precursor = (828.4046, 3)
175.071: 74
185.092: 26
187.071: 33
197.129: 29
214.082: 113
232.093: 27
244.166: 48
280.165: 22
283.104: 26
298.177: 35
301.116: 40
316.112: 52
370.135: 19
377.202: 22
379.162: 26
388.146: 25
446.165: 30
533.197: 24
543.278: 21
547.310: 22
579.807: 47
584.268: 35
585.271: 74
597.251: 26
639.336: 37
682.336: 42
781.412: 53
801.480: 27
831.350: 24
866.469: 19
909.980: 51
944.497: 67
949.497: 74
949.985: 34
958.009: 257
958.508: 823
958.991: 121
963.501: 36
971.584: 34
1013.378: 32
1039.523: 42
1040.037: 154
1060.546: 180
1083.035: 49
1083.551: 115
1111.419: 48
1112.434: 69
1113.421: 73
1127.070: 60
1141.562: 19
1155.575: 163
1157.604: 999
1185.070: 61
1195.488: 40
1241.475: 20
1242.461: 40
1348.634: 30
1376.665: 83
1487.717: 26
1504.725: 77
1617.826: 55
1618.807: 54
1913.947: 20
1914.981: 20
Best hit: GGYTGEDGFEISIPPSETVAVTEK
Conf.: strong
Other possibilities: none found
Elemental formula: C109H167N25O41
Theoretical neutral mass: 2482.1751 Da
Bonds covered: 8 of 23
Protein match: Aminomethyltransferase (SMACR_04291, A0A8S9A1M3)
Position in protein: 274-297
Stretches of unproven order: Y3-T4, G5-E10, I11-I13, S16-V19, A20-V21, T22-K24
Peaks accounted for: 1157.604 -> y11, 1060.546 -> y10, 1185.070 -> y22^2, 1195.488 -> b12-H2O, 963.501 -> y9, 298.177 -> internal SIP, 1013.378 -> b10, 379.162 -> b4, 547.310 -> y5, 280.165 -> internal SIP-H2O, 377.202 -> y3

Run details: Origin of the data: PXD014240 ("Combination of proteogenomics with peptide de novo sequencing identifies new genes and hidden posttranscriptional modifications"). Species of origin: Sordaria macrospora. Recorded for this sample: strain: R19027 (wild type); genotype: wild type; genome: PRJNA391581; material: mycelium; time: 7 days; medium: BMM liquid medium; method: trypsin digestion, pH 8. Enzyme: trypsin.